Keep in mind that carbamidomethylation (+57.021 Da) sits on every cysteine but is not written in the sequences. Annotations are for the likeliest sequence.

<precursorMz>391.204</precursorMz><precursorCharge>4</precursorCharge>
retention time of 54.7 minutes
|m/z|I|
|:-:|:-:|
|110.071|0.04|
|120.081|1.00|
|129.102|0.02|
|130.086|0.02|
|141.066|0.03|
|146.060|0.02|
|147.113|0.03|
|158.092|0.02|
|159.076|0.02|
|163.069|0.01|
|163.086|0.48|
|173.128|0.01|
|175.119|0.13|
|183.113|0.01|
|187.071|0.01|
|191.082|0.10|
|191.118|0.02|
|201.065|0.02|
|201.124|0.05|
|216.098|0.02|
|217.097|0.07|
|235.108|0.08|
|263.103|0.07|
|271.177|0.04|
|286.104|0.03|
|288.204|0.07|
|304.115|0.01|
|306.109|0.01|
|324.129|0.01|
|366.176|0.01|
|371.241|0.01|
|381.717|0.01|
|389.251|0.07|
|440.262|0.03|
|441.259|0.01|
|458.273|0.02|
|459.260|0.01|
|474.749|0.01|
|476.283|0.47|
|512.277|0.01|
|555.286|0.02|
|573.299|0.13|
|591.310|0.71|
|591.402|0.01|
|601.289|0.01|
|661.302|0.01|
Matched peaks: 110.07 [imm. H], 129.10 [y1-H2O], 130.09 [y1-NH3], 147.11 [y1], 159.08 [a2], 187.07 [b2], 381.72 [y6(2+)], 474.75 [y8(2+)], 512.28 [y4]
Best hit: AN[Deamidated]LSQVADHLDHIK (prob. 0.60)

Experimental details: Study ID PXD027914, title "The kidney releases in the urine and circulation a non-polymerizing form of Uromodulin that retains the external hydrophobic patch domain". The sample derives from Homo sapiens. Conditions of this sample: material: urine; method: Orbitrap Exploris 480, FAIMS 3 compensation voltages, 180 min gradient. Protease used: trypsin. Spectra were acquired by HCD fragmentation.